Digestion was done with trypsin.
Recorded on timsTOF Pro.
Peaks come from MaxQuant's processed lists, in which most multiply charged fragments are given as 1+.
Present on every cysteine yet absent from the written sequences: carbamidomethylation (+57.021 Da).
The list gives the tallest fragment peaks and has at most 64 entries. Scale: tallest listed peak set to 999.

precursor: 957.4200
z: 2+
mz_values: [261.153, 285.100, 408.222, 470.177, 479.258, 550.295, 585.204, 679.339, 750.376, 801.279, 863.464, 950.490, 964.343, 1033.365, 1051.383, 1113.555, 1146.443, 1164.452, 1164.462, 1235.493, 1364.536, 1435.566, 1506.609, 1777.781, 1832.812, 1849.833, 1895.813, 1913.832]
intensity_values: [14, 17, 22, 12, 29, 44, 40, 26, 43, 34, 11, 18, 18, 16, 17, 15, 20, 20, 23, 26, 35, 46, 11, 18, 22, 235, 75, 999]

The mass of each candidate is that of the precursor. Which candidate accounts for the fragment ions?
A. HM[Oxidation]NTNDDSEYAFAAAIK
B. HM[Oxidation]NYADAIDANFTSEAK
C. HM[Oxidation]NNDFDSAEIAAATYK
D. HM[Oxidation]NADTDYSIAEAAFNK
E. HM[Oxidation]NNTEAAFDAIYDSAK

Pick D, HM[Oxidation]NADTDYSIAEAAFNK. For the b and y ions, the match counts are 1 for A, 1 for B, 1 for C, 20 for D and 1 for E.

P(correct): 99%
Assignments:
261.153  y2
285.100  b2
408.222  y3
470.177  b4
479.258  y4
550.295  y5
585.204  b5
679.339  y6
750.376  y7
801.279  b7
863.464  y8
950.490  y9
964.343  b8
1033.365  b9-H2O
1051.383  b9
1113.555  y10
1146.443  b10-H2O
1164.462  b10
1235.493  b11
1364.536  b12
1435.566  b13
1506.609  b14
1913.832  p